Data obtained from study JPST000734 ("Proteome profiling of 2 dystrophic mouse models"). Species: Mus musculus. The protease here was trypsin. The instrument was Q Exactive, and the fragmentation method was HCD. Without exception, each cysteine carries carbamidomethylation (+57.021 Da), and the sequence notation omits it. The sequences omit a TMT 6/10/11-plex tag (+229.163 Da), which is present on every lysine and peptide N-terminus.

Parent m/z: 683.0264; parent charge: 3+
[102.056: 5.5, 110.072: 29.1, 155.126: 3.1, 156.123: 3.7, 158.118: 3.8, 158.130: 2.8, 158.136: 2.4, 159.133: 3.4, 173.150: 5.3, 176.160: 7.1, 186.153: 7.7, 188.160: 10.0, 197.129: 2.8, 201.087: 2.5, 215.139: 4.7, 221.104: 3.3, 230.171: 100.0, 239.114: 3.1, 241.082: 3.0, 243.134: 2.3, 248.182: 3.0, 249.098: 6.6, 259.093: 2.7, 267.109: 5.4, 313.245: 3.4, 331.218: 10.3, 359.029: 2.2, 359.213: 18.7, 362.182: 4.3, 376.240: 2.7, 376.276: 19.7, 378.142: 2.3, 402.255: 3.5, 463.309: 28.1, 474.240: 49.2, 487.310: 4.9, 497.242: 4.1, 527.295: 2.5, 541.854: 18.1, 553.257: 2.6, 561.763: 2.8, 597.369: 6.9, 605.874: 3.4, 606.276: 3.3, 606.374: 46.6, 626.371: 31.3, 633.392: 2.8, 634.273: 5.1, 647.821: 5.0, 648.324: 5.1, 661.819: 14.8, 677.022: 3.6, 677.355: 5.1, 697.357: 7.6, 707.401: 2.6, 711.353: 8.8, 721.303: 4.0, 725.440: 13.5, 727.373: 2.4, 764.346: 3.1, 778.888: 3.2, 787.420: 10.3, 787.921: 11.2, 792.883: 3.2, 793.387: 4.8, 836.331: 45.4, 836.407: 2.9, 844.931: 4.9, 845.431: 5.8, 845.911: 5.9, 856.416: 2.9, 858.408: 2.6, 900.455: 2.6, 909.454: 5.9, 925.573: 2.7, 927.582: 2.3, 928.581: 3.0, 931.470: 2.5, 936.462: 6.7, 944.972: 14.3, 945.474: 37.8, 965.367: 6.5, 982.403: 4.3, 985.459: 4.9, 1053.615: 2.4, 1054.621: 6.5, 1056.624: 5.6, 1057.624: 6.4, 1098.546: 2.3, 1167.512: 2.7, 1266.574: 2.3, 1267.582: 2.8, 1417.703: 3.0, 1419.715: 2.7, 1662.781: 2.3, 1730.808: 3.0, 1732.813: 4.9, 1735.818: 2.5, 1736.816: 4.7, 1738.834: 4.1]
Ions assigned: 376.276 is y1, 463.309 is y2, 626.371 is y3, 725.440 is y4, 541.854 is y5²⁺, 606.374 is y6²⁺, 707.401 is y8²⁺, 787.420 is y9²⁺, 844.931 is y10²⁺, 359.213 is b1, 474.240 is b2, 634.273 is b3, 721.303 is b4, 836.331 is b5, 965.367 is b6, 661.819 is b7²⁺, 711.353 is b8²⁺, 792.883 is b9²⁺, 836.407 is b10²⁺, 597.369 is y6-H2O²⁺, 331.218 is a1, 606.276 is a3, 677.022 is prec-H2O³⁺, 677.355 is prec-NH3³⁺, 487.310 is internal EK, 102.056 is E immonium, 230.171 is whole tag, 787.921 is y9²⁺ isotope, 793.387 is b9²⁺ isotope, 845.431 is y10²⁺ isotope
Best match: EDCSDEKVYSK
Confidence: 99%
PTMs: only the fixed ones; Bond coverage: 10 of 10; From protein: Protein-arginine deiminase type-2 (Padi2, Q08642); Taxon: Mus musculus; Neutral mass: 2046.057 Da; Stretches of unproven order: none